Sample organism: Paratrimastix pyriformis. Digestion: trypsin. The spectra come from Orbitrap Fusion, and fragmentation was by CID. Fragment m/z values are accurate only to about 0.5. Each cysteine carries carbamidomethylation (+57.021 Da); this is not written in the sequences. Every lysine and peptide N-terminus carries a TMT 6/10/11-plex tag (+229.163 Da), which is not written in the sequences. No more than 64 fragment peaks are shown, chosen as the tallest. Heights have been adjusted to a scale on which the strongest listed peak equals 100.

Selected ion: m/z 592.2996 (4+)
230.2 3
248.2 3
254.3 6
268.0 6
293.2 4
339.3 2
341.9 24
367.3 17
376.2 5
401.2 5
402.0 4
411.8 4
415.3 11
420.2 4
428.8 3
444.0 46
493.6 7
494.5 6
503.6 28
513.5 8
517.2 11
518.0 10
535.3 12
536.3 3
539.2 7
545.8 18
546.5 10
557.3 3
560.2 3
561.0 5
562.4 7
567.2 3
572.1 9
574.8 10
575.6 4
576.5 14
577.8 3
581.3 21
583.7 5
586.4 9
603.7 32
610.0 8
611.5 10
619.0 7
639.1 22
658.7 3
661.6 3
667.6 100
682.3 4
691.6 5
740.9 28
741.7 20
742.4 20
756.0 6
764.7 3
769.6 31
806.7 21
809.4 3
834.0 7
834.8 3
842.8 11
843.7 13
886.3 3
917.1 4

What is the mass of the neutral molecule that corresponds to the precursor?
Mass (neutral) 2365.169 Da, computed as (m/z − 1.00728) × 4.

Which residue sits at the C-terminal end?
That is lysine (K).

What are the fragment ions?
376.2 = y1, 574.8 = y7²⁺, 603.7 = y8²⁺, 639.1 = y9²⁺, 740.9 = y11²⁺, 769.6 = y12²⁺, 842.8 = y13²⁺, 611.5 = y14³⁺, 367.3 = b1, 535.3 = b3, 682.3 = b4, 341.9 = b4²⁺, 415.3 = b5²⁺, 444.0 = b6²⁺, 545.8 = b8²⁺, 581.3 = b9²⁺, 610.0 = b10²⁺, 691.6 = b11²⁺, 756.0 = b12²⁺, 517.2 = b7²⁺ or b3-H2O, 667.6 = y10²⁺ or y16³⁺, 536.3 = b3+i

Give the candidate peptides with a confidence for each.
HPAM(+15.99)FGFGAGYEQNTHK
Conf.: high